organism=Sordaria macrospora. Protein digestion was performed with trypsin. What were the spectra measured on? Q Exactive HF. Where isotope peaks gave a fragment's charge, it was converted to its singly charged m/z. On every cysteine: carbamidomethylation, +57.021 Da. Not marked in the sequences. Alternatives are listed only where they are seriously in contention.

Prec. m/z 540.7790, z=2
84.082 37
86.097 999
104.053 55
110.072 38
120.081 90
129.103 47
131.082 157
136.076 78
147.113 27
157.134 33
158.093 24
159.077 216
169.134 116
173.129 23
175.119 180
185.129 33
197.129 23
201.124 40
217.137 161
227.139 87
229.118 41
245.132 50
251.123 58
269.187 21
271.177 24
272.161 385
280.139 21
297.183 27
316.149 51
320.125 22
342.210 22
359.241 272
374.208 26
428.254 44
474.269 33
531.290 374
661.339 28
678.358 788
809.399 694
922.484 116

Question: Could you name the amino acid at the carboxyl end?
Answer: R, that is, arginine.

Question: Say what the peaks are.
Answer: immonium L/I = 86.097; y6+ = 678.358; y7+ = 809.399; b3+ = 272.161; y5+ = 531.290; y3+ = 359.241; b2+ = 159.077; y1+ = 175.119; int IM-CO = 217.137; a2+ = 131.082; y8+ = 922.484; immonium F = 120.081; immonium M = 104.053; int IM = 245.132; int AI-CO = 157.134; int AI = 185.129; y4+ = 474.269; y2-NH3+ = 271.177; y1-NH3+ = 158.093; int FGD = 320.125; y3-NH3+ = 342.210

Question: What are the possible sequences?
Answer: SAIMFGDALR
Estimated confidence: 99%